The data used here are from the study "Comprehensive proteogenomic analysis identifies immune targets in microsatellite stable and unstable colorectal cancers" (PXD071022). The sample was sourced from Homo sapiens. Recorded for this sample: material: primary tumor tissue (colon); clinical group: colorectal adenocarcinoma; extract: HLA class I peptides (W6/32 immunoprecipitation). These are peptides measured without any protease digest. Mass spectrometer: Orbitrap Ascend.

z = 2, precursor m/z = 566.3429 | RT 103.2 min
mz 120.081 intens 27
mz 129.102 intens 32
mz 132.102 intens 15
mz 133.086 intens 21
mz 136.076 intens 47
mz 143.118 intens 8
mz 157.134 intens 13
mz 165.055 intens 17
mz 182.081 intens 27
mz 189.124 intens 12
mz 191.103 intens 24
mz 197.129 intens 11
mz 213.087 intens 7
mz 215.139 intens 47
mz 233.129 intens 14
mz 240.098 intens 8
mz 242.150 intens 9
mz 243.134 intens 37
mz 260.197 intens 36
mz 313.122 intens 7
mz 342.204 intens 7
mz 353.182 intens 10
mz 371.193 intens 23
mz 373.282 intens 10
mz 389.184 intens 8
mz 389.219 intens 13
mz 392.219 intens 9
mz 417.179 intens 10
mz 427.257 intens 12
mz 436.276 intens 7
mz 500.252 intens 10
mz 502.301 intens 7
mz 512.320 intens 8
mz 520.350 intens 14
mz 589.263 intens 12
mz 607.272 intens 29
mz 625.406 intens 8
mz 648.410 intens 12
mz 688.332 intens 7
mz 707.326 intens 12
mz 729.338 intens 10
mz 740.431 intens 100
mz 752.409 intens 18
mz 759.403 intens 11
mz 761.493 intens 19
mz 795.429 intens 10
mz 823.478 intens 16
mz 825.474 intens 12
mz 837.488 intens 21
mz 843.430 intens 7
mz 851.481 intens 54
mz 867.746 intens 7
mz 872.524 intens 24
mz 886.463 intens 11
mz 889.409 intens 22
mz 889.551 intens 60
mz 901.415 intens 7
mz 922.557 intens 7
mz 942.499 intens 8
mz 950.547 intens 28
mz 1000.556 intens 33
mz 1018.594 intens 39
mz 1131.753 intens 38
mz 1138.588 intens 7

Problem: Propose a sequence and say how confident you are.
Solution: {"IEQIQFIKL": "very high, 99%"}

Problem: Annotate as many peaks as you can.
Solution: {"120.081": "immonium F", "132.102": "y1", "215.139": "a2", "243.134": "b2", "260.197": "y2", "353.182": "b3-H2O", "371.193": "b3", "373.282": "y3", "389.219": "internal-IQF", "502.301": "internal-IQFI", "520.350": "y4", "648.410": "y5", "759.403": "b6", "761.493": "y6", "872.524": "y7-NH3", "889.551": "y7", "1018.594": "y8"}